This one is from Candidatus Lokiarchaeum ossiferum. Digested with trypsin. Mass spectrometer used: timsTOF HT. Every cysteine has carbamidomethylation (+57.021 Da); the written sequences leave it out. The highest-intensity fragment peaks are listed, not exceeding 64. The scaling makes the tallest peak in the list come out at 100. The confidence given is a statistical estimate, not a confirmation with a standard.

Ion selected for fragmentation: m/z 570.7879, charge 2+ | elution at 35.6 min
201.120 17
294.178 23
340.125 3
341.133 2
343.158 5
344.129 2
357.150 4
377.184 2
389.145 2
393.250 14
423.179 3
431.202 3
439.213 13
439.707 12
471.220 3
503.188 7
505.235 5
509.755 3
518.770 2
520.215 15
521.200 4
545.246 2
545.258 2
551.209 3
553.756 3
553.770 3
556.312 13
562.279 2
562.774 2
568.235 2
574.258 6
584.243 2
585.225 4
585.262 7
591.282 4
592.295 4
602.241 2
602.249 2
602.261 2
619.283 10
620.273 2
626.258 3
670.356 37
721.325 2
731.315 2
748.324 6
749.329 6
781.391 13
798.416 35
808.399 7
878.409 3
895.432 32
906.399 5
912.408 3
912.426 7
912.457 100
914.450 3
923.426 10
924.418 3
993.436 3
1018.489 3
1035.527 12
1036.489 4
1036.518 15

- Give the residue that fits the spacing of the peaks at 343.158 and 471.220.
  With a residue mass of 128.059, glutamine (Q) matches the gap of 128.062.

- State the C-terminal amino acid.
  K, lysine.

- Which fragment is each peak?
  y2 +FK (294.178), y3 +V (393.250), y4 +Y (556.312), y5 +N (670.356), y6 +Q (798.416), y7 +N (912.457), b3 +DIN (343.158), b4 +Q (471.220), b5 +N (585.262), b6 +Y (748.324), y6-NH3 (781.391), y7-NH3 (895.432), b5-NH3 (568.235), a2 (201.120), precursor-NH3++ (562.279), internal NQN (357.150), internal NYV (377.184), internal NQNY (520.215)

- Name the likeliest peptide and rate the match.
  DINQNYVFK
Estimated probability: 0.99
Other possibilities: -

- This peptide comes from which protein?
  SCP2 domain-containing protein (NEF87_001315, A0ABY6HND2), residues 81 to 89.

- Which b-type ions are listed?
  b3, b4, b5 and b6.

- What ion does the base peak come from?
  That peak, m/z 912.457, is y7: the last 7 residues (NQNYVFK), charge 1+.

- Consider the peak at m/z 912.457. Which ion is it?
  Assignment for m/z 912.457: y7, i.e. the last 7 residues (NQNYVFK), charge 1+.